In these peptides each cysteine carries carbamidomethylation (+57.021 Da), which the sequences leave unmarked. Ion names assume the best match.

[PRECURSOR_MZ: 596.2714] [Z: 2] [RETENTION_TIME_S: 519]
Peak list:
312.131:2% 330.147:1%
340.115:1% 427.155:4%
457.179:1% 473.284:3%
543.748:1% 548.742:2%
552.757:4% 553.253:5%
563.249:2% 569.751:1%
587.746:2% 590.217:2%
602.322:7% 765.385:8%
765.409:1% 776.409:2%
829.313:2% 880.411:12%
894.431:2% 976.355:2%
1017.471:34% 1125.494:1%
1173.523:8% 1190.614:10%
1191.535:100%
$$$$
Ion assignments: {"473.28": "y4", "602.32": "y5", "765.39": "y6", "880.41": "y7", "1017.47": "y8", "552.76": "y9 2+", "312.13": "b3", "427.16": "b4", "590.22": "b5", "543.75": "y9-H2O 2+", "1191.54": "parent"}
Candidate sequences:
#1 SSHDYENLAR: almost certain
Mods: none; Chemical formula: C49H74N16O19; Theoretical neutral mass: 1190.5316 Da; Explained intensity: 80%; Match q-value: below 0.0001; Protein match: Abhydrolase family protein (Amuc_1391, B2UKU2); Protein positions: 213-222; Order not fixed by the main ion series: N7-R10

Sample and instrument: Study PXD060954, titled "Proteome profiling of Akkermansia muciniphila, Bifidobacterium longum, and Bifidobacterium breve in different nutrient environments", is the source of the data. Taxonomy: Akkermansia muciniphila ATCC BAA-835. The sample: strain: ATCC BAA-835; treatment: monoculture; medium: BHI base medium; material: cell pellet; time: 24 h. Protease for the digest: trypsin. For these measurements the instrument was timsTOF Pro.